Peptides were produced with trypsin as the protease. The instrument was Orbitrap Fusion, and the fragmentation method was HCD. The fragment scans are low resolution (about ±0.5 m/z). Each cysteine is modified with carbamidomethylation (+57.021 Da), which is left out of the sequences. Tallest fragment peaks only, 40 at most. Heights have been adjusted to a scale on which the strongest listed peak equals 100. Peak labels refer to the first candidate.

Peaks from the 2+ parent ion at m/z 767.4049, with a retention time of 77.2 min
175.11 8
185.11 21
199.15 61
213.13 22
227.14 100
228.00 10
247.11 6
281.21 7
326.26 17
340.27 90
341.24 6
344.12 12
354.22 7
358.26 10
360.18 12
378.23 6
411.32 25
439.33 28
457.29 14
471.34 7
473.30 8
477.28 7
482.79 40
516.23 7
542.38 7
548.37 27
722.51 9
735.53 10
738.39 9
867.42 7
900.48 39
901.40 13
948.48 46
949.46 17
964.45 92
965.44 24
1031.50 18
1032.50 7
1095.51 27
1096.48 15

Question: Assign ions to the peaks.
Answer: {"b2": 227.14, "y8": 964.45, "b3": 340.27, "a2": 199.15, "y8++": 482.79, "b4": 439.33, "y9": 1095.51, "y9++": 548.37, "a4": 411.32, "y8 13C": 965.44, "y9 13C": 1096.48, "y6": 738.39, "y1": 175.11, "a5": 542.38, "y7": 867.42}

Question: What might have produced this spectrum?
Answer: LILVMPESM(+15.99)SIER
Confidence in the match: near certain

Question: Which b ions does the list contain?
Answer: b2, b3 and b4.

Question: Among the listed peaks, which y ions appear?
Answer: y1, y6, y7, y8 and y9.

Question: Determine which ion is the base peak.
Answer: m/z 227.14 is assigned as b2, that is, the first 2 residues (LI), charge 1+.

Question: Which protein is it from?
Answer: Cysteine synthase (NS258_07895, A0A147J9D9, Sphingomonas sanguinis), residues 87 to 99 (shared; other genes: 3).